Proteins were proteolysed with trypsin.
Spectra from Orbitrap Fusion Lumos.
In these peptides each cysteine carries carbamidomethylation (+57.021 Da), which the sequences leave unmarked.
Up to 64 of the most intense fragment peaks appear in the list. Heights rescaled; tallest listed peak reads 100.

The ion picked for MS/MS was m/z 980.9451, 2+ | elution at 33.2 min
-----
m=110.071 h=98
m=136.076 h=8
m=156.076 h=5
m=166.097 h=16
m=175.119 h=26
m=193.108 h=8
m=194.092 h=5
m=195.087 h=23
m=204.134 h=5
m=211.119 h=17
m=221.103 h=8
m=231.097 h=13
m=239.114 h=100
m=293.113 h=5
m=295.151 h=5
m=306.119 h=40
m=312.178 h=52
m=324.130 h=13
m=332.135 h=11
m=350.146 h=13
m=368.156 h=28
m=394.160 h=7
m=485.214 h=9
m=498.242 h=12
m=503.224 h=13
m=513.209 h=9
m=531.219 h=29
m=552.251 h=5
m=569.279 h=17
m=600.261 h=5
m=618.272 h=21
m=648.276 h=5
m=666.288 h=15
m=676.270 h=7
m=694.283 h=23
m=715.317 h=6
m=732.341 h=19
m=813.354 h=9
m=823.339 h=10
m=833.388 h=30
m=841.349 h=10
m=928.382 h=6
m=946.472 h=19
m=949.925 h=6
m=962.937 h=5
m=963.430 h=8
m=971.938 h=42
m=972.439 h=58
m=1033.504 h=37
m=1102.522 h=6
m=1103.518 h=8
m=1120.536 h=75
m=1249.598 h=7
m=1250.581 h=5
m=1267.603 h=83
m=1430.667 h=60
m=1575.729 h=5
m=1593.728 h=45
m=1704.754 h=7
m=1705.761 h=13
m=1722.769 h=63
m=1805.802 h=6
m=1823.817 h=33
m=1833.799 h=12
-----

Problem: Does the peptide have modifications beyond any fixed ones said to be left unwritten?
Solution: No modification to report.

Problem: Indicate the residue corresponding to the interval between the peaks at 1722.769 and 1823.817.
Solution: They sit 101.048 apart, and that matches threonine (T) (residue mass 101.048).

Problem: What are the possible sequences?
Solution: HTEYYFSSLTYAGEHR (confident)

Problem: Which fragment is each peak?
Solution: y1 = 175.119 | y2 = 312.178 | y4 = 498.242 | y5 = 569.279 | y6 = 732.341 | y7 = 833.388 | y8 = 946.472 | y9 = 1033.504 | y10 = 1120.536 | y11 = 1267.603 | y12 = 1430.667 | y13 = 1593.728 | y14 = 1722.769 | y15 = 1823.817 | b2 = 239.114 | b3 = 368.156 | b4 = 531.219 | b5 = 694.283 | b6 = 841.349 | b7 = 928.382 | y2-NH3 = 295.151 | y5-NH3 = 552.251 | y6-NH3 = 715.317 | y10-H2O = 1102.522 | y10-NH3 = 1103.518 | y11-H2O = 1249.598 | y11-NH3 = 1250.581 | y13-H2O = 1575.729 | y14-H2O = 1704.754 | y15-H2O = 1805.802 | b2-H2O = 221.103 | b3-H2O = 350.146 | b4-H2O = 513.209 | b5-H2O = 676.270 | b6-H2O = 823.339 | a2 = 211.119 | a4 = 503.224 | a5 = 666.288 | a6 = 813.354 | precursor-H2O²⁺ = 971.938 | internal-TE = 231.097 | internal-EY = 293.113 | internal-GEH-H2O = 306.119 | internal-GEH = 324.130 | internal-TEY = 394.160 | imm. H = 110.071 | imm. Y = 136.076 | precursor-H2O²⁺ iso1 = 972.439 | y14-H2O iso1 = 1705.761

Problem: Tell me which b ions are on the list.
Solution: b2, b3, b4, b5, b6 and b7.

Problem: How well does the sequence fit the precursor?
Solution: By calculation the m/z is 980.9448, which means an error of +0.3 ppm.